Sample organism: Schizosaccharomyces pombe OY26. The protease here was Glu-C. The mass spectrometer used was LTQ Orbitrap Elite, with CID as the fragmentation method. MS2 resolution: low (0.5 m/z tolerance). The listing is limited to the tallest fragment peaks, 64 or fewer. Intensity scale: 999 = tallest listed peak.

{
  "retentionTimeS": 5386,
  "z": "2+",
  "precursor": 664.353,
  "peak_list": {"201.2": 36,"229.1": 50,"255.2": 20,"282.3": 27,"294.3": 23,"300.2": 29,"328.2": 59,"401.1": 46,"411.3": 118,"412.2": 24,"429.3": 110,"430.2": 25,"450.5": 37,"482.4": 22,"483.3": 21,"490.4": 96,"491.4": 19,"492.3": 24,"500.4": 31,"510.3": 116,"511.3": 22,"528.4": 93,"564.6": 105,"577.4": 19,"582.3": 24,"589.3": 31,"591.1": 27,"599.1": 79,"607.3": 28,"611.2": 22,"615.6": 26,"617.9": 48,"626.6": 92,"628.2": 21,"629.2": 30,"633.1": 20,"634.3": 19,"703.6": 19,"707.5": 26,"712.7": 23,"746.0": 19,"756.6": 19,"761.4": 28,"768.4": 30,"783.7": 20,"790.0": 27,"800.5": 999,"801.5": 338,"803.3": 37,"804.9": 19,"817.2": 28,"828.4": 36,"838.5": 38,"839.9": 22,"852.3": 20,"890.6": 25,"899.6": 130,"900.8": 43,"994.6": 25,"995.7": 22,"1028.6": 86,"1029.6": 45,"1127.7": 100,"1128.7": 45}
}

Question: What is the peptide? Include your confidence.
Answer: TVVEVPNVRWE
Probability correct: 99%

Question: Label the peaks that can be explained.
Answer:
ion	m/z
b2	201.2
b3-H2O	282.3
b3	300.2
b4-H2O	411.3
b4-H2O 13C	412.2
b4	429.3
b4 13C	430.2
y7^2	450.5
y3	490.4
y3 13C	491.4
a5	500.4
b5-H2O	510.3
b5-H2O 13C	511.3
b5	528.4
y9^2	564.6
y4	589.3
b6-H2O	607.3
y6	800.5
y6 13C	801.5
b8	838.5
y7	899.6
y7 13C	900.8
b9	994.6
y8	1028.6
y8 13C	1029.6
y9	1127.7
y9 13C	1128.7

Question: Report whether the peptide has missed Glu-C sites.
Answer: The number of missed sites is 1: after E4.